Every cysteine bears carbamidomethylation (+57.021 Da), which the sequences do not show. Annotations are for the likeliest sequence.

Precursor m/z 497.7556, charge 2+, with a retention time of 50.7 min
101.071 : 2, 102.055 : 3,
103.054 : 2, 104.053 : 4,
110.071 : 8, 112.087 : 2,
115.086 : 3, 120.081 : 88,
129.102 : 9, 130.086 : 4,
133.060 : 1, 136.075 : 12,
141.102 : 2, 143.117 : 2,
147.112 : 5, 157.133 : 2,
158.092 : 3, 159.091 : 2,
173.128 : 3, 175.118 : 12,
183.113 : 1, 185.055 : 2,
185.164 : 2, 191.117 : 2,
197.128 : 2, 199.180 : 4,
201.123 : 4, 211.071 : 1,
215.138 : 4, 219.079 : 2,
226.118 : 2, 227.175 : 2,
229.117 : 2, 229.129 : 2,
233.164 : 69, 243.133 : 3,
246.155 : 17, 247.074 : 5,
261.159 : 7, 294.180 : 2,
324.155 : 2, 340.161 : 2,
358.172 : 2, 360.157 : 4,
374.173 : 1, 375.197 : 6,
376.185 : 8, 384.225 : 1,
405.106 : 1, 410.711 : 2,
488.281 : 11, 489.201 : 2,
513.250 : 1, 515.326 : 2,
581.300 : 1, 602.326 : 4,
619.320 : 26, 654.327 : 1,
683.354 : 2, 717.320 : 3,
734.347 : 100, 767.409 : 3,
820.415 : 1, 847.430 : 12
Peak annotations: [(175.118, "y(1) +R"), (246.155, "y(2) +A"), (375.197, "y(3) +E"), (488.281, "y(4) +L"), (619.320, "y(5) +M"), (734.347, "y(6) +D"), (847.430, "y(7) +I"), (261.159, "b(2) +FI"), (376.185, "b(3) +D"), (158.092, "y(1)-NH3"), (229.129, "y(2)-NH3"), (717.320, "y(6)-NH3"), (358.172, "b(3)-H2O"), (233.164, "a(2)"), (201.123, "internal ID-CO"), (215.138, "internal LE-CO"), (219.079, "internal DM-CO"), (229.117, "internal ID"), (243.133, "internal LE"), (247.074, "internal DM"), (360.157, "internal IDM"), (374.173, "internal MLE"), (489.201, "internal DMLE"), (102.055, "imm E"), (104.053, "imm M"), (112.087, "imm R-NH3"), (120.081, "imm F")]
ID: FIDMLEAR
Conf.: 99%
Alternative assignments: none found
Modifications: none
Calculated mass: 993.4954 Da
Mass error: +1.3 ppm
Backbone bonds with an ion: 7 of 7
Neutral mass: 993.497 Da

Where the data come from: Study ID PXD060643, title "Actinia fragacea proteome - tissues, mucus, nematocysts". The biological material was derived from Actinia fragacea. Sample conditions: material: nematocysts; extract: SDT buffer protein extract, trypsin digest. Cleaved with trypsin. Acquisition instrument: Q Exactive HF.